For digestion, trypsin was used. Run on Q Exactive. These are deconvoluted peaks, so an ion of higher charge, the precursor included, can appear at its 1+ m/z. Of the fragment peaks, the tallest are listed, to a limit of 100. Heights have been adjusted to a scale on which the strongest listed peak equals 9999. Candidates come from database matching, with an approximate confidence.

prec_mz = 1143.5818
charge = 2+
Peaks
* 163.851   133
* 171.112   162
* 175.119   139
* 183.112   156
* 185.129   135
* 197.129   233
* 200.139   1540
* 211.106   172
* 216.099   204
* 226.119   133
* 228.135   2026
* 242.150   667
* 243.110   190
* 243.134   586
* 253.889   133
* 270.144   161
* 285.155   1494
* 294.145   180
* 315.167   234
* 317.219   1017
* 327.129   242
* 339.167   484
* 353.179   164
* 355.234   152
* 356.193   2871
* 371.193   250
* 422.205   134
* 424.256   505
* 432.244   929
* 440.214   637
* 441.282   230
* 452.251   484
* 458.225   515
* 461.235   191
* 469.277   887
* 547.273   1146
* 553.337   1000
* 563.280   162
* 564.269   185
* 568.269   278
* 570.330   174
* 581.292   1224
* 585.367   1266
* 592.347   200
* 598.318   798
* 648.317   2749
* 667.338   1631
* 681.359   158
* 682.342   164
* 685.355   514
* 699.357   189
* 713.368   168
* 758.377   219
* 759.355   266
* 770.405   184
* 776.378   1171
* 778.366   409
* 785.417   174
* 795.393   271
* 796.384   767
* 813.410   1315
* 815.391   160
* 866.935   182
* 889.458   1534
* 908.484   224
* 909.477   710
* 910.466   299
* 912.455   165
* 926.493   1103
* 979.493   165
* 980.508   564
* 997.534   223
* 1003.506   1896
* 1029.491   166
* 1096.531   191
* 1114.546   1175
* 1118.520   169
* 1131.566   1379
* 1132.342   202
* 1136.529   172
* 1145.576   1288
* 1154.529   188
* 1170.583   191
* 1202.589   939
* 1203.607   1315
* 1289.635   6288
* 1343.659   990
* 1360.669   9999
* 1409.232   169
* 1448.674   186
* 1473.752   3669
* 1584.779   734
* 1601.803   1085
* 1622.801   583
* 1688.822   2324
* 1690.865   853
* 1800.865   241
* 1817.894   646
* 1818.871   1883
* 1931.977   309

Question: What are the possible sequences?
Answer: NIGALESQIASAQNLQTDDGLK
Confidence: very strong, 99%

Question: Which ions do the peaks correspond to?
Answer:
internal IG: 171.112
internal AL: 185.129
a2: 200.139
b2-NH3: 211.106
internal SQ: 216.099
b2: 228.135
internal QI: 242.150
internal QN: 243.110
internal LE: 243.134
b3: 285.155
y3: 317.219
b4-NH3: 339.167
internal IGAL: 355.234
b4: 356.193
internal GALE: 371.193
y4: 432.244
a5: 441.282
b5-NH3: 452.251
internal LESQ: 458.225
b5: 469.277
y5: 547.273
b6-NH3: 581.292
b6: 598.318
y6: 648.317
b7-H2O: 667.338
b7: 685.355
y7-H2O: 758.377
y7-NH3: 759.355
y7: 776.378
a8: 785.417
b8-H2O: 795.393
b8-NH3: 796.384
b8: 813.410
y8: 889.458
b9-H2O: 908.484
b9-NH3: 909.477
b9: 926.493
b10-NH3: 980.508
b10: 997.534
y9: 1003.506
y10-NH3: 1114.546
y10: 1131.566
y11: 1202.589
y12: 1289.635
y13-NH3: 1343.659
y13: 1360.669
y14: 1473.752
y15-NH3: 1584.779
y15: 1601.803
y16: 1688.822
y17-NH3: 1800.865
y17: 1817.894

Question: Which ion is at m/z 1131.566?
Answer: mz=1131.566; ion=y10; description=the last 10 residues (QNLQTDDGLK), charge 1+